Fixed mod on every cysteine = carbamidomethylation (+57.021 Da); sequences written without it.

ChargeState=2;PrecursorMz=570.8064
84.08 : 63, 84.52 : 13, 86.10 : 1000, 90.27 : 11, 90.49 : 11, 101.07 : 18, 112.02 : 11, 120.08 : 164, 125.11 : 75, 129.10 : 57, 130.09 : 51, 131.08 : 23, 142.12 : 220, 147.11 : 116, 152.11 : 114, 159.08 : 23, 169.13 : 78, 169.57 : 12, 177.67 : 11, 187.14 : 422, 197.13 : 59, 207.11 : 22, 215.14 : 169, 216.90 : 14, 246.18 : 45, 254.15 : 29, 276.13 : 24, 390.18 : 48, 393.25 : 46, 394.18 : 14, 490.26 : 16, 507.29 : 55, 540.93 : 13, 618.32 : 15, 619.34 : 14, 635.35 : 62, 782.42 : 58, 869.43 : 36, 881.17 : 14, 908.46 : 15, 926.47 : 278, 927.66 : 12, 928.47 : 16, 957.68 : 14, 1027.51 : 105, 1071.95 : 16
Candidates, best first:
1. LTGSFQNFVK (high)
PTMs: none
Calculated mass: 1139.5975 Da
Precursor error: +0.6 ppm
Intensity explained: 80%
Bonds covered: 8 of 9
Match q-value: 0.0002
Precursor neutral mass: 1139.598 Da
Interpreted peaks: 147.11 y1+ | 246.18 y2+ | 393.25 y3+ | 507.29 y4+ | 635.35 y5+ | 782.42 y6+ | 926.47 y8+ | 1027.51 y9+ | 215.14 b2+ | 129.10 y1-H2O+ | 130.09 y1-NH3+ | 618.32 y5-NH3+ | 908.46 y8-H2O+ | 197.13 b2-H2O+ | 254.15 b3-H2O+ | 187.14 a2+ | 131.08 internal TG-CO | 159.08 internal TG | 276.13 internal FQ | 390.18 internal FQN | 84.08 imm. K-NH3 | 86.10 imm. L/I | 101.07 imm. Q | 120.08 imm. F

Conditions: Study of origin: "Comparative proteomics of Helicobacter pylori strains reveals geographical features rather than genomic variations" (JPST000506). Conditions of this sample: organism: Helicobacter pylori. Peptides were generated by digestion with trypsin.